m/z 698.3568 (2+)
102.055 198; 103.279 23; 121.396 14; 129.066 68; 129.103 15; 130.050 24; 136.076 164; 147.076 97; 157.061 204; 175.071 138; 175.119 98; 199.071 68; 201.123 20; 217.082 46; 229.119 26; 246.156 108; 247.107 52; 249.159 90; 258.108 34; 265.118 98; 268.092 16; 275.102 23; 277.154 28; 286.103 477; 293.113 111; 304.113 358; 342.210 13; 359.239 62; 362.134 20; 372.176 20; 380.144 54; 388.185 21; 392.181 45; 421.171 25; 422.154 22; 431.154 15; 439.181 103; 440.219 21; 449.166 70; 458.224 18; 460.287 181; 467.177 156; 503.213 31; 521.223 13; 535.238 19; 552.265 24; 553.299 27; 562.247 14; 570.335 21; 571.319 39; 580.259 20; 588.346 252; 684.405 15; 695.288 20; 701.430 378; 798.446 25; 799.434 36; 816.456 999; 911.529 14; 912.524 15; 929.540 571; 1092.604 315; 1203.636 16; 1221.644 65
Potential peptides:
* SSEYIDLQTIAR: very strong
Error: -3.7 ppm | Bond coverage: 10 of 11 | Source protein: S-adenosylmethionine synthase (metK, D8DT36) | Observed mass: 1394.699 Da
Interpreted peaks: y1 at 175.119; y2 at 246.156; y3 at 359.239; y4 at 460.287; y5 at 588.346; y6 at 701.430; y7 at 816.456; y8 at 929.540; y9 at 1092.604; y10 at 1221.644; b2 at 175.071; b3 at 304.113; b4 at 467.177; b5 at 580.259; b6 at 695.288; y3-17 at 342.210; y5-18 at 570.335; y5-17 at 571.319; y6-17 at 684.405; y7-18 at 798.446; y7-17 at 799.434; y8-18 at 911.529; y10-18 at 1203.636; b2-18 at 157.061; b3-18 at 286.103; b4-18 at 449.166; b5-18 at 562.247; a2 at 147.076; a4 at 439.181; a5 at 552.265; int SE-18 at 199.071; int ID-28 at 201.123; int SE at 217.082; int ID at 229.119; int YI-28 at 249.159; int EY-28 at 265.118; int EY-18 at 275.102; int YI at 277.154; int EY at 293.113; int SEY-18 at 362.134; int SEY at 380.144; int YID at 392.181; int DLQT at 458.224; int EYID at 521.223; immonium E at 102.055; immonium Y at 136.076; y8-18 isotope at 912.524

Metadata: Biological source: Segatella baroniae B14. Sample conditions: strain: B14; material: cells; medium: M2-B. The peptides result from digestion with trypsin. The instrument in this experiment was Q Exactive HF; ions were fragmented by HCD.